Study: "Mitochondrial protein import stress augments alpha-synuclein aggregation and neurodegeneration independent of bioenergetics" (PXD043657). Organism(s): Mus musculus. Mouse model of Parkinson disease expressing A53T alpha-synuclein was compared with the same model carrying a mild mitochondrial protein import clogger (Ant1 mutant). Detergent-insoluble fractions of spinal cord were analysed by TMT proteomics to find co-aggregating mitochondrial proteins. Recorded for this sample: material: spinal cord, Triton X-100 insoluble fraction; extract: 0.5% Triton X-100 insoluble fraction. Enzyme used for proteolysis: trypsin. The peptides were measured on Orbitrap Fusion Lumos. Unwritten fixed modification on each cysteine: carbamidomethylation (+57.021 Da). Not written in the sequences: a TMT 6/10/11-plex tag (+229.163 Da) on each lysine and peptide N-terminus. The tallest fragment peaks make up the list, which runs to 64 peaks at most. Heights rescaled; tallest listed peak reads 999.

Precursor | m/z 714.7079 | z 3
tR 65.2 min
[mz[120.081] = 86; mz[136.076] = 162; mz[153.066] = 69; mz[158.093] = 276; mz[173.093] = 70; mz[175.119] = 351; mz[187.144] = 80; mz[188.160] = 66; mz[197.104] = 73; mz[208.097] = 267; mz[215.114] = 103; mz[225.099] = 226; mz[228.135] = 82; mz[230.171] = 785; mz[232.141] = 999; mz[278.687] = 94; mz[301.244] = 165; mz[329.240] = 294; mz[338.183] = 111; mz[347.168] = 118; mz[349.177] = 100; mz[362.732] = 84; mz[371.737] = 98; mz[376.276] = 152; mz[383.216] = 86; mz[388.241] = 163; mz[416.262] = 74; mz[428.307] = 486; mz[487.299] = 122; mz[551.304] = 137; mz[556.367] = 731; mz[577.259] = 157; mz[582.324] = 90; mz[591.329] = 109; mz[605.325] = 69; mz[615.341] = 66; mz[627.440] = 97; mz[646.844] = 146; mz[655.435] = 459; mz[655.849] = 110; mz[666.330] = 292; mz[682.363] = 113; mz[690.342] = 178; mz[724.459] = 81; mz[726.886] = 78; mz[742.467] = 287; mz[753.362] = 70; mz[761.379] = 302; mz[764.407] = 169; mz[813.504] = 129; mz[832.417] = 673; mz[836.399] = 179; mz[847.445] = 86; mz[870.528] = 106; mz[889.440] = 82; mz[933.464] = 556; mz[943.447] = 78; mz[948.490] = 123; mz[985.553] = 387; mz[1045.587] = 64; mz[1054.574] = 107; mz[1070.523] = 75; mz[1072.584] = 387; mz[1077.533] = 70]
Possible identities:
1. VVQVSAGDSHTAALTEDGR (prob. 99%)
Modified residues: only the fixed ones | Calculated mass: 2141.0916 Da | Explained intensity: 73% | Cleavages seen: 17 of 18 | Protein's organism: Mus musculus | Neutral mass: 2141.102 Da | Stretches of unproven order: T15-E16
Matched peaks: 175.119: y1; 232.141: y2; 347.168: y3; 577.259: y5; 690.342: y6; 761.379: y7; 832.417: y8; 933.464: y9; 1070.523: y10; 329.240: b1; 428.307: b2; 556.367: b3; 655.435: b4; 742.467: b5; 813.504: b6; 870.528: b7; 985.553: b8; 1072.584: b9; 605.325: b10++; 655.849: b11++; 726.886: b13++; 158.093: y1-NH3; 215.114: y2-NH3; 724.459: b5-H2O; 1054.574: b9-H2O; 646.844: b11-H2O++; 682.363: b12-H2O++; 301.244: a1; 627.440: a4; 173.093: internal-TA; 197.104: internal-SH-CO; 225.099: internal-SH; 228.135: internal-VQ; 230.171: cleaved tag